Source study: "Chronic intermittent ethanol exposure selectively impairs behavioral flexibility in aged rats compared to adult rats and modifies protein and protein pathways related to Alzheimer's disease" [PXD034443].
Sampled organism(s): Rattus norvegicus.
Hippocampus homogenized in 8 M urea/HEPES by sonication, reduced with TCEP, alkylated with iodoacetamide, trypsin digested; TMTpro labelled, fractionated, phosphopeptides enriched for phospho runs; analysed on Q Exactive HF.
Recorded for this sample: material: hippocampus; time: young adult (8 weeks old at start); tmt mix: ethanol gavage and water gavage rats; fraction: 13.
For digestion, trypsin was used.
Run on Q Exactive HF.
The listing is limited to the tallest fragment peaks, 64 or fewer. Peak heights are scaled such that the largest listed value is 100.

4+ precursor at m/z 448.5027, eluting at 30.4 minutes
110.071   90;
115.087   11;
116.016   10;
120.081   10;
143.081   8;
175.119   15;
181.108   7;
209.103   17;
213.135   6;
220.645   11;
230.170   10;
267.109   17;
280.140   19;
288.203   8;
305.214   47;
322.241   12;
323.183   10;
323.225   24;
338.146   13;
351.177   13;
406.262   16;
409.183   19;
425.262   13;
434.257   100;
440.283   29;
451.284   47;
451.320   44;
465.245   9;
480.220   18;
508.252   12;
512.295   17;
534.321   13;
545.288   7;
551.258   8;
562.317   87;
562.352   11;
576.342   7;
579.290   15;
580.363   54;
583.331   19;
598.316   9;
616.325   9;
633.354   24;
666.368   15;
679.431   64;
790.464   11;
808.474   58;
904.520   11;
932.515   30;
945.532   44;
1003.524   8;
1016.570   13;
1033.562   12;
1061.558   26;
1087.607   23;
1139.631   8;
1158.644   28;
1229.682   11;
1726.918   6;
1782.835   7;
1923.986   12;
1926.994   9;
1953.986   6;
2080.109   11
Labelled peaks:
| m/z | ion |
|---|---|
| 451.320 | y_1 +K[+304.2071] |
| 580.363 | y_2 +E |
| 679.431 | y_3 +V |
| 808.474 | y_4 +E |
| 945.532 | y_5 +H |
| 1016.570 | y_6 +A |
| 1087.607 | y_7 +A |
| 1158.644 | y_8 +A |
| 1229.682 | y_9 +A |
| 434.257 | b_1 +[+304.2071]-E |
| 562.317 | b_2 +Q |
| 633.354 | b_3 +A |
| 562.352 | y_2-H2O |
| 790.464 | y_4-H2O |
| 545.288 | b_2-NH3 |
| 616.325 | b_3-NH3 |
| 406.262 | a_1 |
| 534.321 | a_2 |
| 115.087 | int. AA-CO |
| 143.081 | int. AA |
| 181.108 | int. AH-CO |
| 209.103 | int. AH |
| 267.109 | int. HE |
| 280.140 | int. AAH |
| 338.146 | int. AHE |
| 351.177 | int. AAAH |
| 409.183 | int. AAHE |
| 110.071 | imm(H) |
| 305.214 | cleaved tag |
Hits:
  [+304.2071]-EQAAAAHEVEK[+304.2071] [secure, 99%]
Elemental formula: C65[13C]14H129N17[15N]4O25
Mass error: -0.1 ppm
Explained intensity: 65%
Cleavages seen: 10 of 10
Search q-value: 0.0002
Species: Rattus norvegicus
Precursor neutral mass: 1789.982 Da
Order not shown by the fragments: none